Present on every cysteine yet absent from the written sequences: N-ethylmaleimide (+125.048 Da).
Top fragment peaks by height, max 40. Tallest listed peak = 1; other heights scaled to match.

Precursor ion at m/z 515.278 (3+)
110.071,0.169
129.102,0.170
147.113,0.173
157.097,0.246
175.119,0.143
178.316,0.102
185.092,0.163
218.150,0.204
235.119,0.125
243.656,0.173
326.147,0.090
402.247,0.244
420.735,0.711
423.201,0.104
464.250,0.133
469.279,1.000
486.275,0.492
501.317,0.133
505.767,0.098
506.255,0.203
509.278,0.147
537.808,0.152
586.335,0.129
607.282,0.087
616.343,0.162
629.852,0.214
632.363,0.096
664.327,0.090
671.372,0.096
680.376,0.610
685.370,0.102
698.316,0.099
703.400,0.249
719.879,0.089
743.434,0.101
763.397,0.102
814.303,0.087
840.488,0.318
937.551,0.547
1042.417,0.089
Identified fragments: 175.119 is y_1 +R | 243.656 is y_4^2 +PTL | 840.488 is y_8 | 937.551 is y_9 +P | 469.279 is y_9^2 | 537.808 is y_10^2 +H | 586.335 is y_11^2 +P | 629.852 is y_12^2 +S | 680.376 is y_13^2 +T | 185.092 is b_2 +SP | 607.282 is b_6 | 671.372 is y_13-H2O^2 | 157.097 is a_2 | 509.278 is parent-H2O^3 | 235.119 is internal-PH | 423.201 is internal-TSPH | 110.071 is imm. H
Matches:
  SPTSPHPPASVPTLR (0.99)
Neutral mass: 1542.812 Da | Order not shown by the fragments: S1-P2, P8-V11, P12-L14

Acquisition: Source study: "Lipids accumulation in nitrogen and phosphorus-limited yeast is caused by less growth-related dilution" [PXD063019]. Organisms in this study: Yarrowia lipolytica and Rhodotorula toruloides. Sample details: strain: IFO0880; material: cells; method: label-free data-dependent acquisition, Orbitrap Fusion Lumos. Protease: trypsin. Fragmentation: HCD.